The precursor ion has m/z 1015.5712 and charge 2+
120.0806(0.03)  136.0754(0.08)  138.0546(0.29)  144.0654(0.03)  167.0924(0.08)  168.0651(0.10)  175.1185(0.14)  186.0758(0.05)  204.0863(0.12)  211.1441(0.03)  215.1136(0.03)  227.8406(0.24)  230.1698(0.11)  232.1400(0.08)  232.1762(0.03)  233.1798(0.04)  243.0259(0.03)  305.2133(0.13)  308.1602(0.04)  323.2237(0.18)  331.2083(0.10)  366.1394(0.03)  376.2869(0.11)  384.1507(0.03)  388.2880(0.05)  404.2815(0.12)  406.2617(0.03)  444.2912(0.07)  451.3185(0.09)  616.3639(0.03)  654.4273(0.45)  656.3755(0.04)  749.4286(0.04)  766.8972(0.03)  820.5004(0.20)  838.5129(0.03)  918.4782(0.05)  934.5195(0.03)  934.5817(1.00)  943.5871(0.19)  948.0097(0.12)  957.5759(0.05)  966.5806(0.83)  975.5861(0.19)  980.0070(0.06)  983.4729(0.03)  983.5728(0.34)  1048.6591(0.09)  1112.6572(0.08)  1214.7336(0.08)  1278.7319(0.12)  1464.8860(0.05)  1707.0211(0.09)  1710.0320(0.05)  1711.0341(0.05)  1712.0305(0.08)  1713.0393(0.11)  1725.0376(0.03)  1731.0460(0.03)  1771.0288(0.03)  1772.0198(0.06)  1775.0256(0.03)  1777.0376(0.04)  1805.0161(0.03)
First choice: (tmtpro)-VM(ox)EK(tmtpro)PS(ph)PLLVGR (confidence 99%)
Elemental formula: C75[13C]14H155N18[15N]4O26PS; Monoisotopic mass: 2029.1292 Da; Share of listed intensity explained: 41%; Bond coverage: 7 of 11; Precursor neutral mass: 2029.128 Da
Peaks accounted for:
mz,ion
175.1185,y1
232.1400,y2
331.2083,y3
444.2912,y4
654.4273,y6
918.4782,y8
404.2815,b1
1112.6572,b4
215.1136,y2-NH3
820.5004,y8-H3PO4
616.3639,b3-CH4SO
1048.6591,b4-CH4SO
1278.7319,b6-H3PO4
376.2869,a1
966.5806,precursor-H3PO4^2
983.5728,precursor-CH4SO^2
305.2133,tag ion

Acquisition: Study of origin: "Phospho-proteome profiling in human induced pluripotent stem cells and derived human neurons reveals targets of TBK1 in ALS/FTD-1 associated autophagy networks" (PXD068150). organism=Homo sapiens. Sample conditions: method: TMTpro 18-plex, Orbitrap HCD MS2. The digestion used trypsin. Precursor fragmentation: HCD.